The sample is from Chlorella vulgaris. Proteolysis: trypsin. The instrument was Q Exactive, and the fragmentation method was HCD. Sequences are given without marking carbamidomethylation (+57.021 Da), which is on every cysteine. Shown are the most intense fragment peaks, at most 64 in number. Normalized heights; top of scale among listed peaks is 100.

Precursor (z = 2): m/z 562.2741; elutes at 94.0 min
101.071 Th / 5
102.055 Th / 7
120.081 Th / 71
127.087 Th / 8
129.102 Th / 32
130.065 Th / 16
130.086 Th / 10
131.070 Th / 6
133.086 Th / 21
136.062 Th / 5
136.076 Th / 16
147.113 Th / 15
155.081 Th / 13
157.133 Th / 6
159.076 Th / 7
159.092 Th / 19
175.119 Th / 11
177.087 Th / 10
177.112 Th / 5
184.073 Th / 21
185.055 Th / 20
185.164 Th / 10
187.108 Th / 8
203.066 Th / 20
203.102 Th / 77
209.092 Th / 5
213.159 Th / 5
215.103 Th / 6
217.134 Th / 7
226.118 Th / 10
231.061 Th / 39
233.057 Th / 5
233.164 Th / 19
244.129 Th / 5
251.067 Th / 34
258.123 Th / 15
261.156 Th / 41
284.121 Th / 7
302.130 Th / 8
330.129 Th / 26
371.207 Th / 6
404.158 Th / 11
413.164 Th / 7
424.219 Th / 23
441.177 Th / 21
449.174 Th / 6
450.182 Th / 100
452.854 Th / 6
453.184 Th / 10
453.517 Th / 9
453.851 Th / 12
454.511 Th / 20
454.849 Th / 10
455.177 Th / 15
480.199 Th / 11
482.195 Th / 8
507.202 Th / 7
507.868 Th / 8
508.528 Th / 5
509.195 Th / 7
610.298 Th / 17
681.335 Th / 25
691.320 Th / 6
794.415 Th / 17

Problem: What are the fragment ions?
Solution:
m/z 147.113: y1 +K
m/z 261.156: y2 +N
m/z 424.219: y3 +Y
m/z 610.298: y4 +W
m/z 681.335: y5 +A
m/z 794.415: y6 +L
m/z 231.061: b2 +DD
m/z 330.129: b3 +V
m/z 129.102: y1-H2O
m/z 130.086: y1-NH3
m/z 244.129: y2-NH3
m/z 203.066: a2
m/z 371.207: LAW internal
m/z 136.076: imm. Y
m/z 159.092: imm. W

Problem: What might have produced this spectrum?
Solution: {"DDVLAWYNK": "almost certain, 99%"}

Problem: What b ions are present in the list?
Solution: b2 and b3.

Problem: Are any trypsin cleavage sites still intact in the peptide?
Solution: None.

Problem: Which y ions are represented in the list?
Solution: y1, y2, y3, y4, y5 and y6.